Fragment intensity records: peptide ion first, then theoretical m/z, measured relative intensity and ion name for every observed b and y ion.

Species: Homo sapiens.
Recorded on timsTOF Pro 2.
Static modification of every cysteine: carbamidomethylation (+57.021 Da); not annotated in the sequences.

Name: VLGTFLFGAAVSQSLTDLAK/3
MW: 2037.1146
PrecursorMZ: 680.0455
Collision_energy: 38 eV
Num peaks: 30
218.1499 20 y2
331.2340 22 y3
371.2289 32 b4
438.2453 27 y8(2+)
446.2609 29 y4
481.7613 61 y9(2+)
518.2973 55 b5
531.2955 15 y10(2+)
547.3086 33 y5
566.8140 38 y11(2+)
602.3326 18 y12(2+)
630.8433 28 y13(2+)
631.3813 25 b6
660.3926 43 y6
704.3776 14 y14(2+)
747.4247 54 y7
778.4498 19 b7
834.4538 17 y16(2+)
835.4713 17 b8
875.4833 30 y8
906.5084 16 b9
962.5153 100 y9
977.5455 23 b10
1061.5837 10 y10
1076.6139 24 b11
1132.6208 19 y11
1163.6459 15 b12
1203.6580 21 y12
1260.6794 6 y13
1407.7478 19 y14

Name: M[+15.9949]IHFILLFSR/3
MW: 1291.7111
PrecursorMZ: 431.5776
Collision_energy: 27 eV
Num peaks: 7
398.1856 45 b3
409.2194 67 y3
522.3035 53 y4
545.2541 45 b4
635.3875 100 y5
658.3381 47 b5
771.4222 56 b6

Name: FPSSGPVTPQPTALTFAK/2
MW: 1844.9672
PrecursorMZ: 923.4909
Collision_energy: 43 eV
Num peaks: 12
365.2183 60 y3
419.1925 83 b4
466.2660 55 y4
579.3501 100 y5
672.3351 74 b7
751.4349 75 y7
773.3828 13 b8
848.4876 79 y8
998.4942 53 b10
1073.5990 49 y10
1174.6466 74 y11
1370.7678 90 y13

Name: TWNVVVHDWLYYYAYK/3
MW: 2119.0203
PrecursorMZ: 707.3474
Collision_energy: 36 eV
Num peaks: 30
288.1343 39 b2
310.1761 55 y2
381.2133 32 y3
402.1772 48 b3
435.7053 45 y6(2+)
501.2456 47 b4
544.2766 93 y4
569.2775 40 b9(2+)
585.2869 32 y8(2+)
600.3140 46 b5
699.3824 17 b6
707.3399 68 y5
707.3511 46 b11(2+)
711.3299 70 y10(2+)
760.8641 47 y11(2+)
810.3983 77 y12(2+)
836.4413 33 b7
859.9325 34 y13(2+)
870.4033 49 y6
870.4145 31 b13(2+)
916.9540 100 y14(2+)
951.4683 43 b8
983.4873 39 y7
987.4647 43 b15(2+)
1009.9936 42 y15(2+)
1169.5667 34 y8
1250.6317 12 b10
1284.5935 50 y9
1421.6525 18 y10
1520.7208 5 y11

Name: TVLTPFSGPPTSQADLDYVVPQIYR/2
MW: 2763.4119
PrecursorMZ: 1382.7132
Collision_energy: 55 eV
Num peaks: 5
415.2551 100 b4
676.3777 84 y5
746.4083 59 b7
775.4461 78 y6
803.4298 73 b8

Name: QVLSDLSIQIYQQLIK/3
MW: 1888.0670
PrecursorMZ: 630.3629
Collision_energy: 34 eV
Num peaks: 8
501.3395 9 y4
543.2773 56 b5
629.3981 35 y5
656.3614 51 b6
743.3934 56 b7
792.4614 76 y6
905.5455 100 y7
1033.6040 73 y8

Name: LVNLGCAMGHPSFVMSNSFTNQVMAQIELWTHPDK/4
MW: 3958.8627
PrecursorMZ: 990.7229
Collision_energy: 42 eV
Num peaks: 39
213.1598 56 b2
327.2027 69 b3
359.1925 54 y3
440.2867 96 b4
496.2514 23 y4
497.3082 47 b5
527.2521 47 b10(2+)
569.7982 93 y9(2+)
597.2991 100 y5
633.8275 73 y10(2+)
657.3389 37 b6
669.3461 33 y11(2+)
692.8287 63 b13(2+)
728.3760 48 b7
734.8663 52 y12(2+)
742.3629 65 b14(2+)
783.3784 48 y6
807.8831 75 b15(2+)
859.4164 37 b8
896.4625 61 y7
905.4512 41 y15(2+)
908.4206 88 b17(2+)
916.4379 34 b9
951.9366 69 b18(2+)
955.9751 36 y16(2+)
1025.5051 37 y8
1029.5093 58 y17(2+)
1053.4968 23 b10
1073.0253 48 y18(2+)
1130.0468 43 y19(2+)
1138.5891 31 y9
1173.5627 52 y20(2+)
1237.5817 70 b12
1239.0830 59 y21(2+)
1246.5796 63 b23(2+)
1266.6477 17 y10
1337.6848 52 y11
1454.1938 32 y25(2+)
1468.7253 28 y12

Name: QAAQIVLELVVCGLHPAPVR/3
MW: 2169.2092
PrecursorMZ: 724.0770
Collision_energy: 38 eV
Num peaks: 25
371.2401 45 y3
399.1987 65 b4
512.2827 78 b5
539.3300 100 y5
553.3004 52 y10(2+)
602.8346 44 y11(2+)
611.3511 64 b6
659.3766 60 y12(2+)
676.3889 61 y6
723.8979 55 y13(2+)
724.4352 66 b7
780.4399 77 y14(2+)
789.4730 59 y7
829.9742 82 y15(2+)
846.4944 36 y8
853.4778 46 b8
886.5162 62 y16(2+)
900.4955 29 b17(2+)
986.0640 66 y18(2+)
1006.5251 74 y9
1021.5826 49 y19(2+)
1105.5935 68 y10
1204.6619 32 y11
1446.7886 24 y13
1559.8727 14 y14

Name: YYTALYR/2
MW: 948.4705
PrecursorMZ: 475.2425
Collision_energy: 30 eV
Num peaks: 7
327.1339 13 b2
338.1823 24 y2
428.1816 15 b3
451.2664 16 y3
522.3035 5 y4
623.3511 100 y5
786.4145 24 y6

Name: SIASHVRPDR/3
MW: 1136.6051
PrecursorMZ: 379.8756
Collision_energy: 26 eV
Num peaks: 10
321.6877 59 y5(2+)
387.1987 36 y3
390.2172 65 y6(2+)
433.7332 98 y7(2+)
469.2518 100 y8(2+)
496.2514 30 b5
525.7938 62 y9(2+)
543.2997 58 y4
779.4271 52 y6
866.4591 27 y7

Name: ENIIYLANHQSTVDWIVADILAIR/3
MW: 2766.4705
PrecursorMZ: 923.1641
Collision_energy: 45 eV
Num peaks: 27
244.0928 20 b2
357.1768 46 b3
359.2401 31 y3
470.2609 28 b4
472.3242 25 y4
585.4083 39 y5
633.3243 38 b5
692.8464 29 b12(2+)
700.4352 29 y6
746.4083 13 b6
771.4723 76 y7
799.8941 61 b14(2+)
817.4454 26 b7
870.5407 100 y8
892.9338 45 b15(2+)
931.4883 22 b8
949.4758 40 b16(2+)
983.6248 22 y9
999.0100 33 b17(2+)
1011.5420 27 y18(2+)
1068.0840 24 y19(2+)
1149.6157 28 y20(2+)
1169.7041 13 y10
1196.6058 14 b10
1206.1577 31 y21(2+)
1262.6997 17 y22(2+)
1284.7311 16 y11

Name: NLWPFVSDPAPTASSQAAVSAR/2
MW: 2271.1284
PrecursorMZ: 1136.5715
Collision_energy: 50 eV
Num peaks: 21
228.1343 57 b2
246.1561 93 y2
333.1881 36 y3
414.2136 82 b3
432.2565 49 y4
503.2936 36 y5
574.3307 36 y6
658.3348 48 b5
757.4032 45 b6
789.4213 32 y8
844.4352 43 b7
876.4534 86 y9
947.4905 15 y10
959.4622 78 b8
1127.5520 57 b10
1145.5909 100 y12
1216.6281 32 y13
1313.6808 50 y14
1396.6896 31 b13
1428.7078 15 y15
1515.7397 15 y16

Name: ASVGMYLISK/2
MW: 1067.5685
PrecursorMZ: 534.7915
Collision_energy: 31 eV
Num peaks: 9
315.1663 59 b4
347.2289 92 y3
446.2068 7 b5
460.3130 40 y4
623.3763 45 y5
754.4167 100 y6
811.4382 62 y7
910.5067 21 y8
997.5387 84 y9

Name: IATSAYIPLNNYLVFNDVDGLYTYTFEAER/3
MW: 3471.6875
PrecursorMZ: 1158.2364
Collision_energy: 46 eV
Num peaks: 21
375.1987 14 y3
444.2453 24 b5
504.2412 37 y4
508.7378 41 y8(2+)
607.3086 31 b6
720.3926 100 b7
752.3574 16 y6
782.3699 34 y13(2+)
896.9048 24 y15(2+)
915.4207 40 y7
1016.4683 27 y8
1019.9733 41 y17(2+)
1044.5724 11 b10
1158.0470 37 y19(2+)
1158.6154 38 b11
1179.5317 14 y9
1377.1583 9 y23(2+)
1464.6642 20 y12
1533.8312 19 b14
1678.7595 22 y14
1680.8995 8 b15